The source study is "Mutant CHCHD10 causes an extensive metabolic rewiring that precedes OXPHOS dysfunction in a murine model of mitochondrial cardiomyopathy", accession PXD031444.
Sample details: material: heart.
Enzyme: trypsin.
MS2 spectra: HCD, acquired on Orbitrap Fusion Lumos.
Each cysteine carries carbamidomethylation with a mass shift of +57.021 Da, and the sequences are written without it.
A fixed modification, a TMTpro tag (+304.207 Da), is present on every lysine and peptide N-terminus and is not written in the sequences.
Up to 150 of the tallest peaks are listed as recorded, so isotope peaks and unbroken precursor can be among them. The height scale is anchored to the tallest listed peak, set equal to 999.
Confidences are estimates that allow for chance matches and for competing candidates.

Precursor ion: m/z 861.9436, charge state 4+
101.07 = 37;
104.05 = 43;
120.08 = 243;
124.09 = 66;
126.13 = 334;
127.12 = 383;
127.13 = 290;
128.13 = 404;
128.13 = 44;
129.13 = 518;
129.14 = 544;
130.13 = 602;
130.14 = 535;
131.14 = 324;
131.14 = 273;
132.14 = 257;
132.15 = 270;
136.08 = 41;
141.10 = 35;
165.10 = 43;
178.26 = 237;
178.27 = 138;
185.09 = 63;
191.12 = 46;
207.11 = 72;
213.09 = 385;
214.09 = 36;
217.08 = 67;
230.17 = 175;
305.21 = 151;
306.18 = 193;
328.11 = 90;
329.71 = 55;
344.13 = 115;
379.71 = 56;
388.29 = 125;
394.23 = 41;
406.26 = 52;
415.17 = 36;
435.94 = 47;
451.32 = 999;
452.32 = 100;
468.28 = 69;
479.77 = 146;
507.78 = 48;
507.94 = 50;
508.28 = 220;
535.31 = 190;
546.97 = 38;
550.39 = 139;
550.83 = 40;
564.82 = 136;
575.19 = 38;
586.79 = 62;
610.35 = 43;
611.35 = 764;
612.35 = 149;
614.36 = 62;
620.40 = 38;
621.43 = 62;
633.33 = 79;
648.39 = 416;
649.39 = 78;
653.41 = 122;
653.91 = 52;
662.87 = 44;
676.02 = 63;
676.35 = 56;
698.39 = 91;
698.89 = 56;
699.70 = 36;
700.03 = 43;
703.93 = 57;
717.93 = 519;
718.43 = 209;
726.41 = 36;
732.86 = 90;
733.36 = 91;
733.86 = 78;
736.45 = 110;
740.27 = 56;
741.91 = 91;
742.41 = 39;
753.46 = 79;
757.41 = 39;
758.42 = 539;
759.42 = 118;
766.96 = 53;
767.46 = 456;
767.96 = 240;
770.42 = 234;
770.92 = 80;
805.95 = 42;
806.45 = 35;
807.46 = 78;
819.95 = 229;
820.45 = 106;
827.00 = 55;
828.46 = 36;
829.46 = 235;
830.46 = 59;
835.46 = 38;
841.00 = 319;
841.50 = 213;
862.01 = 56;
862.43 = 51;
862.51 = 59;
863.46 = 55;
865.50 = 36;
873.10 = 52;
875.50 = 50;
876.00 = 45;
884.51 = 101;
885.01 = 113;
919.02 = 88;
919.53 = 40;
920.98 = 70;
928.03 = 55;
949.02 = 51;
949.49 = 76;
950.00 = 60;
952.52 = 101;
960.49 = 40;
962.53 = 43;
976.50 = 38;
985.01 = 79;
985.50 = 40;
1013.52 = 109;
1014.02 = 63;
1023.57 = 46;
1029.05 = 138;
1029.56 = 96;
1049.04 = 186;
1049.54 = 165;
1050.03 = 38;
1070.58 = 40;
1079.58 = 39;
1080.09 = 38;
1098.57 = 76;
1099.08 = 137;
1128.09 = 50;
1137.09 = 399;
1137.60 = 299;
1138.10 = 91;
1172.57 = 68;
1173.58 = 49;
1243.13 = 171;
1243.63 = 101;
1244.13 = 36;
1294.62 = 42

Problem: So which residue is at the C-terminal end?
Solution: Lysine, symbol K.

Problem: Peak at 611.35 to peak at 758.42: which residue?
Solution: The distance between the peaks is 147.07, which fits the residue mass of phenylalanine (F), 147.07.

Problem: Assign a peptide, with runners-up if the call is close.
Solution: TELPQKEVFSSSDTDPDMAFCK (prob. 99%)

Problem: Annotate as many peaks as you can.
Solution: 451.32 y_1, 611.35 y_2, 306.18 y_2++, 758.42 y_3, 379.71 y_3++, 829.46 y_4, 960.49 y_5, 1172.57 y_7, 586.79 y_7++, 406.26 b_1, 535.31 b_2, 648.39 b_3, 653.41 b_6++, 717.93 b_7++, 767.46 b_8++, 841.00 b_9++, 884.51 b_10++, 928.03 b_11++, 1029.05 b_13++, 1079.58 b_14++, 1137.09 b_15++, 1243.13 b_17++, 875.50 b_10-H2O++, 919.02 b_11-H2O++, 962.53 b_12-H2O++, 1070.58 b_14-H2O++, 1128.09 b_15-H2O++, 620.40 a_3, 185.09 int(DP-CO), 213.09 int(DP), 217.08 int(DT), 328.11 int(DPD), 344.13 int(PDM), 415.17 int(PDMA), 101.07 immonium Q, 104.05 immonium M, 120.08 immonium F, 305.21 whole tag, 126.13 tag reporter, 127.12 tag reporter, 127.13 tag reporter, 128.13 tag reporter, 128.13 tag reporter, 129.13 tag reporter, 129.14 tag reporter, 130.13 tag reporter, 130.14 tag reporter, 131.14 tag reporter, 131.14 tag reporter, 132.14 tag reporter, 132.15 tag reporter, 214.09 int(DP) M+1, 452.32 y_1 M+1, 612.35 y_2 M+1, 649.39 b_3 M+1, 653.91 b_6++ M+1, 718.43 b_7++ M+1, 759.42 y_3 M+1, 767.96 b_8++ M+1, 830.46 y_4 M+1, 841.50 b_9++ M+1, 876.00 b_10-H2O++ M+1, 885.01 b_10++ M+1, 919.53 b_11-H2O++ M+1, 1029.56 b_13++ M+1, 1080.09 b_14++ M+1, 1137.60 b_15++ M+1, 1138.10 b_15++ M+2, 1173.58 y_7 M+1, 1243.63 b_17++ M+1, 1244.13 b_17++ M+2

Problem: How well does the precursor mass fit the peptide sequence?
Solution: The error is +1.2 ppm relative to the theoretical m/z of 861.9425.

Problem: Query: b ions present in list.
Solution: b1, b2, b3, b6, b7, b8, b9, b10, b11, b13, b14, b15 and b17.

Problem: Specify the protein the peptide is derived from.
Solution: Multifunctional procollagen lysine hydroxylase and glycosyltransferase LH3 (Plod3, Q9R0E1), residues 477 to 498.

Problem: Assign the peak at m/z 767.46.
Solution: m/z: 767.46 | Ion: b_8++ | Description: the first 8 residues (TELPQKEV), charge 2+